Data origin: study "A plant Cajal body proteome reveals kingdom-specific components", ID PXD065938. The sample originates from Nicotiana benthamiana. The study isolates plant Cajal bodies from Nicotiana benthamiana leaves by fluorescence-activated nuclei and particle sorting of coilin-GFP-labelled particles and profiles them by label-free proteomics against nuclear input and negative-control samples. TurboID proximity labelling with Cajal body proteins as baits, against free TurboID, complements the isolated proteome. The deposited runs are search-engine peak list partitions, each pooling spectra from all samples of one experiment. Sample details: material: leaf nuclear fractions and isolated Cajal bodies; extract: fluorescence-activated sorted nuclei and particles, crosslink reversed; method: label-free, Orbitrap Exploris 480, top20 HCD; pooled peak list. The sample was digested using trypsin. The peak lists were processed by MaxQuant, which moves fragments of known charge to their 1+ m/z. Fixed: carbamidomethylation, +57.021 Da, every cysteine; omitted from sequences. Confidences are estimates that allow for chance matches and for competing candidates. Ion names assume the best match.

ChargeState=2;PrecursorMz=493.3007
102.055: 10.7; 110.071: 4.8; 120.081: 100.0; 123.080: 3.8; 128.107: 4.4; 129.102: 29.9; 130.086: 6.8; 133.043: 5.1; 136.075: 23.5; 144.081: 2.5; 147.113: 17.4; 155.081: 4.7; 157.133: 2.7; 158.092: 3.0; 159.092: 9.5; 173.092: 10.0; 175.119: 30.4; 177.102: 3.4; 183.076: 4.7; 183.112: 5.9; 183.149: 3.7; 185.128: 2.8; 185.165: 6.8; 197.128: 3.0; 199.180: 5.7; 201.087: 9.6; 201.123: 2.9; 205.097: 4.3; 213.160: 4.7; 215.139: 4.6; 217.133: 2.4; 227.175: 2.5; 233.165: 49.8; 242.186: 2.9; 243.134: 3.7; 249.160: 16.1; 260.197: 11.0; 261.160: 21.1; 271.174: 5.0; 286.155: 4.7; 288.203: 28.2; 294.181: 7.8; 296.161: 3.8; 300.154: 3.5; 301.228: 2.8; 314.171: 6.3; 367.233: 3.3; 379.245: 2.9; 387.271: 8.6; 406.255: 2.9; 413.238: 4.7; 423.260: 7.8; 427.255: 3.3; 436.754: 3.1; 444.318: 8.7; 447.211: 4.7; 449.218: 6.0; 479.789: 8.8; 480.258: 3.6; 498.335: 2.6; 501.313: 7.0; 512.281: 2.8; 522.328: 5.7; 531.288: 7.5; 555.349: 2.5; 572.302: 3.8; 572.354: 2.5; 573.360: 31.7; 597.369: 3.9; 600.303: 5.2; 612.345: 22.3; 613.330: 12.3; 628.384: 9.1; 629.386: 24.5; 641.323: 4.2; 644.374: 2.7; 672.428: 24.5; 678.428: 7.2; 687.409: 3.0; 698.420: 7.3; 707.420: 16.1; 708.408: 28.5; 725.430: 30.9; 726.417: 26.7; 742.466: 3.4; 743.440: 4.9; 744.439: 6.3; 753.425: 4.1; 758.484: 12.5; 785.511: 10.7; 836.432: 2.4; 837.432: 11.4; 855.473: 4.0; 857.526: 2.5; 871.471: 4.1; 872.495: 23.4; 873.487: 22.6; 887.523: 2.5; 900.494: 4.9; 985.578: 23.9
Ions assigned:
102.055  a1
129.102  y1-H2O
130.086  y1-NH3
147.113  y1
173.092  a2
183.076  b2-H2O
201.087  b2
242.186  y2-H2O
260.197  y2
296.161  b3-H2O
300.154  internal VEA
314.171  b3
413.238  b4
427.255  internal EALL
444.318  y4
555.349  y5-H2O
573.360  y5
672.428  y6
785.511  y7
Interpretation: EALVEALLK
Match confidence: 99%
Formula: C45H80N10O14 | Error: +1.3 ppm | Intensity explained: 20% | Bonds covered: 6 of 8 | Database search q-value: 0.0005